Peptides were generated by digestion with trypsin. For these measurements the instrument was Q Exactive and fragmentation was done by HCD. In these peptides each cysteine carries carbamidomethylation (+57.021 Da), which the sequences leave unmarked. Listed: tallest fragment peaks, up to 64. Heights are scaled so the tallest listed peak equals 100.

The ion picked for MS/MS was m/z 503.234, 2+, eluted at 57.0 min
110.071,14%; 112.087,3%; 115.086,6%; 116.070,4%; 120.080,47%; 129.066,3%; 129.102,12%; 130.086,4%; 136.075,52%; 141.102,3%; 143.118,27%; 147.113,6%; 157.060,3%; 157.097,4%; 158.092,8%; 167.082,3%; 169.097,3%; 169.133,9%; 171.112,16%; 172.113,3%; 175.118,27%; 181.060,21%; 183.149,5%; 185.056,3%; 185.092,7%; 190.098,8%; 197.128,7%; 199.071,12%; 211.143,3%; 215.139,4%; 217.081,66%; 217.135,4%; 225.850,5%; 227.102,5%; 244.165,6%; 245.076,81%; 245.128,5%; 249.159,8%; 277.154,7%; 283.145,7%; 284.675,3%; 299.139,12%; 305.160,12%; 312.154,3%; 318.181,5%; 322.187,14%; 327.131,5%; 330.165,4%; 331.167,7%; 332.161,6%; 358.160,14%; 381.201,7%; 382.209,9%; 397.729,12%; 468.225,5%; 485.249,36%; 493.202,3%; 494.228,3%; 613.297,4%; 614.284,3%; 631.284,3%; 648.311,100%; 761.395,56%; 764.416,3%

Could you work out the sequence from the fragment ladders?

Precursor neutral mass is 1004.453 Da (m/z 503.234, charge state 2+).

In the y series, reading runs from the C-terminus and begins at water plus a proton (19.018):
y1 175.118: +156.100 = R
y2 322.187: +147.069 = F
y3 485.249: +163.062 = Y
y4 648.311: +163.062 = Y
y5 761.395: +113.084 = L/I
Subtracting the last y ion from MH+: 244.07 = a gap consistent with D + E

b series from the N-terminal end, starting value H+ (1.007):
b2 245.076: +244.069 = a gap consistent with D + E, or M(+15.99) + P
b3 358.160: +113.084 = L/I

Reading, N- to C-terminus: [244.069 Da]LYYFR (unresolved stretches are given as masses). Each L may be isoleucine.

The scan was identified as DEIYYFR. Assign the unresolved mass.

244.069 Da is DE, whose residues add up to 244.070.
The whole peptide comes to 1004.460 Da, against 1004.453 measured.

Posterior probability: 0.98
Fragment assignments:
112.087  R-NH3 immonium
120.080  F immonium
136.075  Y immonium
158.092  y(1)-NH3
175.118  y(1)
217.081  a(2)
245.076  b(2)
249.159  internal IY-CO
277.154  internal IY
299.139  internal YY-CO
305.160  y(2)-NH3
322.187  y(2)
327.131  internal YY
330.165  a(3)
358.160  b(3)
381.201  y(5)++
468.225  y(3)-NH3
485.249  y(3)
494.228  precursor-H2O++
631.284  y(4)-NH3
648.311  y(4)
761.395  y(5)